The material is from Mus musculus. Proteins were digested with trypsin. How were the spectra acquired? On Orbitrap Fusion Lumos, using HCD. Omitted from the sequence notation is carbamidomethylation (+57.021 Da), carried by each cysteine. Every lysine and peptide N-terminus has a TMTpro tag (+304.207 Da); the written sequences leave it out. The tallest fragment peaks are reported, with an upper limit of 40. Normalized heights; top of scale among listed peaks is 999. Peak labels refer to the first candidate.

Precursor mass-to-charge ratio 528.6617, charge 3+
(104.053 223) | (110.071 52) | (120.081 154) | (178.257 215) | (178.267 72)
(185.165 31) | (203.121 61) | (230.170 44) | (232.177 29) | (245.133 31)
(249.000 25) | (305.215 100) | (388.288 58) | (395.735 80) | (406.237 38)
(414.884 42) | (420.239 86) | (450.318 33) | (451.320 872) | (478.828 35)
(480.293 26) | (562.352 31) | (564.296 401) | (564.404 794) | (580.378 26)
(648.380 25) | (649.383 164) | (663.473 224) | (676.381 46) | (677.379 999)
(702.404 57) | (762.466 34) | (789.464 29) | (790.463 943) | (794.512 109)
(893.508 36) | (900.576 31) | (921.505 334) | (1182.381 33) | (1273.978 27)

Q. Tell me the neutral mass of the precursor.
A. M = (m/z − 1.00728) × 3 = 1582.963 Da.

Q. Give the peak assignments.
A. 451.32 y1+; 564.40 y2+; 663.47 y3+; 794.51 y4+; 420.24 b1+; 564.30 b3+; 677.38 b4+; 790.46 b5+; 921.51 b6+; 649.38 a4+; 762.47 a5+; 893.51 a6+; 245.13 int. LM; 104.05 Imm-M; 305.22 cleaved tag

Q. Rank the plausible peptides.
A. DSGILMVLK [0.99]